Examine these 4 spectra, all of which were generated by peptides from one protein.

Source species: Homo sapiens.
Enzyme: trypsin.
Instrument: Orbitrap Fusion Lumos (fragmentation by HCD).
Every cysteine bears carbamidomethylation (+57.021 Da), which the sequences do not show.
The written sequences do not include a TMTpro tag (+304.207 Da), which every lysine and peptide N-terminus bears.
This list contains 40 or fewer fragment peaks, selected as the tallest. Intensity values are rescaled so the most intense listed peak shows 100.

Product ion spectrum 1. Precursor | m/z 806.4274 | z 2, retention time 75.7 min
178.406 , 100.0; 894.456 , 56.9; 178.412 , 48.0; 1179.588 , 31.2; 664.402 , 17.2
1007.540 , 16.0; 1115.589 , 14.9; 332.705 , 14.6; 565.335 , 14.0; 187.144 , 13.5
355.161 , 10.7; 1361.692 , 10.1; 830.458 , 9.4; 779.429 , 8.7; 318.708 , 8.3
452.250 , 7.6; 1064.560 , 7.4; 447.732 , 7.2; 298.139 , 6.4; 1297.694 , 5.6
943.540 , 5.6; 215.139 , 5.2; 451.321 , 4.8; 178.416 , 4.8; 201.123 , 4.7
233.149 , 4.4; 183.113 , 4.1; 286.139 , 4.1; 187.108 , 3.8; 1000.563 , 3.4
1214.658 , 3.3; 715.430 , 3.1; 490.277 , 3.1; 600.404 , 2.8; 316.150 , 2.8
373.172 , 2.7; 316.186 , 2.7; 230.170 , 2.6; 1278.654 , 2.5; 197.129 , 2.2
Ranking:
* M[+15.9949]LVDDIGDVTIT (99%)
Fragment matches:
y2	233.149
b1	452.250
b2	565.335
b3	664.402
b4	779.429
b5	894.456
b6	1007.540
b7	1064.560
b8	1179.588
b9	1278.654
y2-H2O	215.139
y3-H2O	316.186
b3-CH4SO	600.404
b4-CH4SO	715.430
b5-CH4SO	830.458
b6-CH4SO	943.540
b7-CH4SO	1000.563
b8-CH4SO	1115.589
b9-CH4SO	1214.658
b10-H2O	1361.692
internal DIG	286.139
internal DVT-H2O	298.139
internal DVT	316.150
internal GDVT	373.172

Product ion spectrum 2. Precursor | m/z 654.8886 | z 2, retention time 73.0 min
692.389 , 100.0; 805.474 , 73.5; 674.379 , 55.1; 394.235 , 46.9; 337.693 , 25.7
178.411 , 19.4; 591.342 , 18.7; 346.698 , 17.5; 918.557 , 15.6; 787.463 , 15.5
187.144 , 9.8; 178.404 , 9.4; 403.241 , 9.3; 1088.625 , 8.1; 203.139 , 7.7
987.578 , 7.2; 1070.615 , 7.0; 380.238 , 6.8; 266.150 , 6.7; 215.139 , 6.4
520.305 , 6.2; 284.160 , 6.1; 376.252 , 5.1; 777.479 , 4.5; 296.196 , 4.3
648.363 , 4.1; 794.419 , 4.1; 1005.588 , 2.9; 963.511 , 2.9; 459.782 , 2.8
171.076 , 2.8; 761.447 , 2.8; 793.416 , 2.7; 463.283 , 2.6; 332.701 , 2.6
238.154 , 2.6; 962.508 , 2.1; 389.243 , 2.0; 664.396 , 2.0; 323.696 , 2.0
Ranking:
* ASGATILSTLA (99%)
Fragment matches:
y2	203.139
b1	376.252
b2	463.283
b3	520.305
b4	591.342
b5	692.389
b6	805.474
b7	918.557
b8	1005.588
b5-H2O	674.379
b6-H2O	787.463
b8-H2O	987.578
b9-H2O	1088.625
a5	664.396
a6	777.479
internal TI-CO	187.144
internal TI	215.139

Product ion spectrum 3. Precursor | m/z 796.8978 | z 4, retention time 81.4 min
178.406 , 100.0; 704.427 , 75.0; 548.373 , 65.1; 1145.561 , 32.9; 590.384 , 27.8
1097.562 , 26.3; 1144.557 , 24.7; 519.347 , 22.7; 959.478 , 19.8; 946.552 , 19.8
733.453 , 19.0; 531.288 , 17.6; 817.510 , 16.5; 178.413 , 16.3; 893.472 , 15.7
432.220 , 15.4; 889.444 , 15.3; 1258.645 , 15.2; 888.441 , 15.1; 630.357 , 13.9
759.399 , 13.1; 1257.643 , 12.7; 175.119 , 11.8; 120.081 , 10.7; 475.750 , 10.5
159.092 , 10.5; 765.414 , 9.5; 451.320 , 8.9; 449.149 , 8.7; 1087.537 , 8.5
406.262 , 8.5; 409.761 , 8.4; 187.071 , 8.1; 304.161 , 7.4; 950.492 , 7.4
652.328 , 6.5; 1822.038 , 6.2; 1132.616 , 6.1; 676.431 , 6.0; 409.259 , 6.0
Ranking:
* TLANLEGEETFEAAM[+15.9949]LGQAEEVVQER (99%)
Fragment matches:
y1	175.119
y2	304.161
y3	432.220
y4	531.288
y5	630.357
y6	759.399
y7	888.441
y8	959.478
y9	1087.537
y10	1144.557
y11	1257.643
b1	406.262
b2	519.347
b3	590.384
b4	704.427
b5	817.510
b6	946.552
b8	1132.616
a4	676.431
internal EG	187.071
F immonium	120.081
y7 iso1	889.444
y10 iso1	1145.561
y11 iso1	1258.645

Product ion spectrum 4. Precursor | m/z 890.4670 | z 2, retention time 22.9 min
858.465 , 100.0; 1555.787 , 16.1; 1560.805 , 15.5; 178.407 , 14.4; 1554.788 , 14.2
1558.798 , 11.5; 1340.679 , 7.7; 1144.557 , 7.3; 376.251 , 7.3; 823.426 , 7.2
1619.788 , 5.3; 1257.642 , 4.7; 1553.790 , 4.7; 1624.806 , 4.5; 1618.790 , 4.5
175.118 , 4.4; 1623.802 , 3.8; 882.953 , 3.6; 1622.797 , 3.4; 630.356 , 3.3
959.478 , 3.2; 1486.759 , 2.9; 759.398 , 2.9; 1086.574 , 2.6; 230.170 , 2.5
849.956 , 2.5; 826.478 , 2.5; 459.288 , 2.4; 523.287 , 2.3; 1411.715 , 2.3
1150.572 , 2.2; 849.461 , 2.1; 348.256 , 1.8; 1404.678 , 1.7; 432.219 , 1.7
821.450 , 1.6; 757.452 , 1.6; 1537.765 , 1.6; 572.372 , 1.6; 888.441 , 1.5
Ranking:
* AM[+15.9949]LGQAEEVVQER (99%)
Fragment matches:
y1	175.118
y3	432.219
y5	630.356
y6	759.398
y7	888.441
y8	959.478
y10	1144.557
y11	1257.642
y12	1404.678
b1	376.251
b2	523.287
b5	821.450
b8	1150.572
y12-CH4SO	1340.679
b2-CH4SO	459.288
b3-CH4SO	572.372
b5-CH4SO	757.452
b8-CH4SO	1086.574
a1	348.256
precursor-CH4SO++	858.465

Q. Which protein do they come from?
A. T-complex protein 1 subunit alpha (TCP1, P17987).

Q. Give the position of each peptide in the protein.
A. MLVDDIGDVTIT (44-55), ASGATILSTLA (322-332), TLANLEGEETFEAAMLGQAEEVVQER (330-355), AMLGQAEEVVQER (343-355).

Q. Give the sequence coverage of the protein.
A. 46/556 residues (8%).